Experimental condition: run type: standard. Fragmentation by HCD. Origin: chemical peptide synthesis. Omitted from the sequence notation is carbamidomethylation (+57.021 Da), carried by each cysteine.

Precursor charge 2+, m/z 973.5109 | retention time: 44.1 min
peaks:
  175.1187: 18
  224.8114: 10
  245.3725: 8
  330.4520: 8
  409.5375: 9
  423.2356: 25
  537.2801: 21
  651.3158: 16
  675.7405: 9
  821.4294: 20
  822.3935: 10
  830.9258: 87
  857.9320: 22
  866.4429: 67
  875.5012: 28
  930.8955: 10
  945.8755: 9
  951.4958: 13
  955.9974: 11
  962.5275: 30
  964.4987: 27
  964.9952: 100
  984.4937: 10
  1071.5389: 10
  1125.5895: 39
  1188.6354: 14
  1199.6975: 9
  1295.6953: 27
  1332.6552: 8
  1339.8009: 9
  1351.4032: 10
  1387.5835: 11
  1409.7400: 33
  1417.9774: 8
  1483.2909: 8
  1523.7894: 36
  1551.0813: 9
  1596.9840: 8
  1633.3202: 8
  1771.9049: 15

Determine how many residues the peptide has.
17 residues in total.

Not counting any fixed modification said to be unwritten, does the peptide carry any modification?
No, none.

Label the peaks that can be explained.
precursor-17^2 (964.9952); y14^2 (830.9258); y15^2 (866.4429); y9 (1125.5895); y13 (1523.7894); y12 (1409.7400); y8 (962.5275); y7 (875.5012); precursor-18^2 (964.4987); y11 (1295.6953); b4 (423.2356); y15-17^2 (857.9320); b5 (537.2801); b8 (821.4294); y1 (175.1187); b6 (651.3158); b16 (1771.9049); b9 (984.4937); b10 (1071.5389)

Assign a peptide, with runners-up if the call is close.
TLAHNNGLYSPVYLLDR
Posterior probability: 99%

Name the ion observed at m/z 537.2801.
m/z 537.2801 is due to b5, that is, the first 5 residues (TLAHN), charge 1+.

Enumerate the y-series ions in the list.
y1, y7, y8, y9, y11, y12, y13, y14 and y15.

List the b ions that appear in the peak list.
b4, b5, b6, b8, b9, b10 and b16.